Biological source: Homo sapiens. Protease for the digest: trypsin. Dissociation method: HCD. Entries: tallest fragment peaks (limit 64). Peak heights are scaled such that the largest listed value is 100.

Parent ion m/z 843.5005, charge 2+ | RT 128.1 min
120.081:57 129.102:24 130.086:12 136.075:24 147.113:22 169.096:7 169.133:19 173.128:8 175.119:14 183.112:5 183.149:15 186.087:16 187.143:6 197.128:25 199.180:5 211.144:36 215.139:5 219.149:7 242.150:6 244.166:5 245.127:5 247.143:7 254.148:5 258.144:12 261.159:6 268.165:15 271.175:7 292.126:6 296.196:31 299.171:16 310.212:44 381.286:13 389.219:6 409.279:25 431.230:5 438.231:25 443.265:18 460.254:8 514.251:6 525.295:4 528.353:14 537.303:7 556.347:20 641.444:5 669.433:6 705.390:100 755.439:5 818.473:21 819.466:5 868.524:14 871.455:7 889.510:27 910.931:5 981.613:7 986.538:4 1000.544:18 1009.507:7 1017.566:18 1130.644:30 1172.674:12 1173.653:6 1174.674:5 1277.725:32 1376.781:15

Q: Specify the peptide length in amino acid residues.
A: 15 residues long.

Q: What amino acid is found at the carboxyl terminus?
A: K, lysine.

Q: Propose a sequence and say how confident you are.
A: LPVVFLQAIPAVYQK
Posterior probability: 99%

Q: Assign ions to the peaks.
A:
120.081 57 imm. F
129.102 24 y1-H2O
130.086 12 y1-NH3
136.075 24 imm. Y
147.113 22 y1
169.096 7 PA internal
169.133 19 PV-CO internal
173.128 8 ?
175.119 14 ?
183.112 5 ?
183.149 15 a2
186.087 16 ?
187.143 6 ?
197.128 25 PV internal
199.180 5 ?
211.144 36 b2
215.139 5 ?
219.149 7 VF-CO internal
242.150 6 LQ internal
244.166 5 ?
245.127 5 ?
247.143 7 VF internal
254.148 5 ?
258.144 12 y2-NH3
261.159 6 FL internal
268.165 15 PAV internal
271.175 7 ?
292.126 6 YQ internal
296.196 31 PVV internal
299.171 16 ?
310.212 44 b3
381.286 13 a4
389.219 6 FLQ internal
409.279 25 b4
431.230 5 PAVY internal
438.231 25 y3
443.265 18 PVVF internal
460.254 8 FLQA internal
514.251 6 ?
525.295 4 ?
528.353 14 a5
537.303 7 y4
556.347 20 b5
641.444 5 ?
669.433 6 b6
705.390 100 y6
755.439 5 ?
818.473 21 y7
819.466 5 ?
868.524 14 b8
871.455 7 ?
889.510 27 y8
910.931 5 ?
981.613 7 b9
986.538 4 ?
1000.544 18 y9-NH3
1009.507 7 ?
1017.566 18 y9
1130.644 30 y10
1172.674 12 ?
1173.653 6 ?
1174.674 5 ?
1277.725 32 y11
1376.781 15 y12

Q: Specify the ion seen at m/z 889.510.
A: The peak at m/z 889.510 is the ion y8, which here means the last 8 residues (AIPAVYQK), charge 1+.

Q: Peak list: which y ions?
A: y1, y3, y4, y6, y7, y8, y9, y10, y11 and y12.

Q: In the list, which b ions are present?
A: b2, b3, b4, b5, b6, b8 and b9.

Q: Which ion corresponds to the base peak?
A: m/z 705.390 is labelled y6, which refers to the last 6 residues (PAVYQK), charge 1+.